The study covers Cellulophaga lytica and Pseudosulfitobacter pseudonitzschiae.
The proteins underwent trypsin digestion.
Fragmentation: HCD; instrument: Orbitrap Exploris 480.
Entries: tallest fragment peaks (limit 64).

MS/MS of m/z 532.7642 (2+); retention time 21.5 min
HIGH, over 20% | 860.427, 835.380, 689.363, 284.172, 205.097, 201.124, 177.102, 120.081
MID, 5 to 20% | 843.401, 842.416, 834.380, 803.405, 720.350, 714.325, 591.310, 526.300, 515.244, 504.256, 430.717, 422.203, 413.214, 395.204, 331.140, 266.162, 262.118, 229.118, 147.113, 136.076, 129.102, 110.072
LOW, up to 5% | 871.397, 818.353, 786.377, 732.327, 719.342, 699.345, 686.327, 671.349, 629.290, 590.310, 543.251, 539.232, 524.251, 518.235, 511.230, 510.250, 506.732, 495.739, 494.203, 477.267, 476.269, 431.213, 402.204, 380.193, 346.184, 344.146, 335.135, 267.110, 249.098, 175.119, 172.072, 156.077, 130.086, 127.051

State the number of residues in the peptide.
It contains 9 residues.

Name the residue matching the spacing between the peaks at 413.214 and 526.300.
The gap amounts to 113.086; the matching residue is leucine or isoleucine (L/I) at residue mass 113.084.

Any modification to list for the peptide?
None to report.

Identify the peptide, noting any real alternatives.
  GFGNYLEHK (high)

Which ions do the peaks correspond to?
110.072 is imm(H); 120.081 is imm(F); 129.102 is y1-H2O; 130.086 is y1-NH3; 136.076 is imm(Y); 147.113 is y1; 172.072 is int GN; 177.102 is a2; 205.097 is b2; 249.098 is int EH-H2O; 262.118 is b3; 266.162 is y2-H2O; 267.110 is int EH; 284.172 is y2; 335.135 is int GNY; 380.193 is int LEH; 395.204 is y3-H2O; 402.204 is y6^2+; 413.214 is y3; 422.203 is y7-NH3^2+; 430.717 is y7^2+; 495.739 is y8-NH3^2+; 504.256 is y8^2+; 524.251 is p-NH3^2+; 526.300 is y4; 671.349 is y5-H2O; 689.363 is y5; 786.377 is y6-NH3; 803.405 is y6; 842.416 is y7-H2O; 843.401 is y7-NH3; 860.427 is y7
Probable second peptide in the scan: DLDENGMIR, charge 2, m/z 531.75; its peaks: 175.119 is y1; 229.118 is b2; 344.146 is b3; 476.269 is y4; 590.310 is y5; 834.380 is y7